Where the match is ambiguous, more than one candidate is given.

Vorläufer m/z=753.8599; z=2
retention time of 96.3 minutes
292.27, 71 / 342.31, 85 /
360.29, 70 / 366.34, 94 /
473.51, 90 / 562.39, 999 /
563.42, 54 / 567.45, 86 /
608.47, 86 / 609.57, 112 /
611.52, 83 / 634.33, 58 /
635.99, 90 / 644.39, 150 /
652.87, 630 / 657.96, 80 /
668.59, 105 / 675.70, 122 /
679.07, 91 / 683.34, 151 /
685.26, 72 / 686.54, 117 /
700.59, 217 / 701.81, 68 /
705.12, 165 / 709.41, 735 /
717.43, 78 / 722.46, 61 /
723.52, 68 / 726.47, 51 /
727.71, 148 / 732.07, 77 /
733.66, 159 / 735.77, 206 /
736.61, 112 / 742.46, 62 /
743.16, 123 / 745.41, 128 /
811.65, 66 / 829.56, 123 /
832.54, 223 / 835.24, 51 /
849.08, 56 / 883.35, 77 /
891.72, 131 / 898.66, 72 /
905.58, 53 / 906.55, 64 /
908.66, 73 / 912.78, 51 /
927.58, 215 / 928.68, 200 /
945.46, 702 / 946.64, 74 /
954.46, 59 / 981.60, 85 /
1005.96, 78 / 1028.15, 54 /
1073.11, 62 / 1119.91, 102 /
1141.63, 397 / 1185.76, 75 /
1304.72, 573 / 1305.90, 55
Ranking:
- AWNTEDDLPVYLA (99%)
Precursor mass error: +0.9 ppm | Bond coverage: 6 of 12 | Precursor neutral mass: 1505.705 Da
Assignments:
366.34	y3
562.39	y5
563.42	y5 isotope
717.43	b6
832.54	b7
905.58	y8
927.58	b8-H2O
945.46	b8
946.64	b8 isotope
1141.63	b10
1304.72	b11
1305.90	b11 isotope

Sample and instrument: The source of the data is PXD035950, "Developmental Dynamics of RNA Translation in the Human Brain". Sample species: Homo sapiens. Experimental condition: material: neurons. The digestion used trypsin. MS2 spectra: CID, acquired on LTQ Orbitrap Velos. Low-resolution MS/MS; allow 0.5 m/z on fragment masses.